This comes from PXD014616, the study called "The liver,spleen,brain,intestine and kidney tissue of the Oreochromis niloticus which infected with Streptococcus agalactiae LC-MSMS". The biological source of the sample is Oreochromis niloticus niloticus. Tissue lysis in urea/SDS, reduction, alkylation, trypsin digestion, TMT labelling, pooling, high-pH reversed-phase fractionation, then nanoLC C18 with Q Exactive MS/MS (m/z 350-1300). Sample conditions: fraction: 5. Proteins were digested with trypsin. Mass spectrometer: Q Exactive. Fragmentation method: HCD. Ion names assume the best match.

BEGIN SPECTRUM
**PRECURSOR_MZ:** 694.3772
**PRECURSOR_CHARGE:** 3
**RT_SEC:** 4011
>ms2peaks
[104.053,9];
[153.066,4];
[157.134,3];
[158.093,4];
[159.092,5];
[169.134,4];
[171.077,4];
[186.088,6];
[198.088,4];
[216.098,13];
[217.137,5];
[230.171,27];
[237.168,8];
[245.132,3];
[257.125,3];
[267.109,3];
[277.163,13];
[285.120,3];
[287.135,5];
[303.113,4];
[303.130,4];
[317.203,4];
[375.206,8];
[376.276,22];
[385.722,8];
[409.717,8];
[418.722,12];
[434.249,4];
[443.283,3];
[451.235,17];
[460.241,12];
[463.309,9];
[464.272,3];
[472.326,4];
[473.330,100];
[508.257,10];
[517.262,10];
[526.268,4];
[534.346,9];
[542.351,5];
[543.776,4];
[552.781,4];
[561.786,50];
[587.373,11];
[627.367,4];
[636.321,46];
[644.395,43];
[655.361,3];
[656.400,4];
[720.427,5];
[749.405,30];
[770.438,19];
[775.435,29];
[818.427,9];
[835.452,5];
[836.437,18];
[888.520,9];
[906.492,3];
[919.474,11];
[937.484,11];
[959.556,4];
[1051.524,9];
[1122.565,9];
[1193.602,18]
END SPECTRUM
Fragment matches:
immonium M: 104.053
int(NA-CO): 158.093
int(NA): 186.088
int(TN-H2O): 198.088
int(TN): 216.098
int(IM-CO): 217.137
tag ion: 230.171
y2 2+: 237.168
int(IM): 245.132
int(NAA): 257.125
int(STN-H2O): 285.120
int(TNA): 287.135
int(MGN): 303.113
int(STN): 303.130
b1: 317.203
y1: 376.276
b2: 464.272
y2: 473.330
y3: 587.373
y4-NH3: 627.367
b4: 636.321
y4: 644.395
b5: 749.405
y5: 775.435
b6-H2O: 818.427
b6: 836.437
y6: 888.520
b7-H2O: 919.474
b7: 937.484
y7: 959.556
b8: 1051.524
b9: 1122.565
b10: 1193.602
Sequence: (+229.16)-SFGDLSTNAAIMGNPK(+229.16) 0.99
Modifications: a TMT 6/10/11-plex tag on the N-terminus and a TMT 6/10/11-plex tag on K16
Matched intensity: 66%
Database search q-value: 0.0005
Source protein: Hemoglobin subunit epsilon 1 (HBE1, A0A669DNM1)
Protein positions: 45-60
Observed mass: 2080.110 Da
Specificity: one end was not made by the enzyme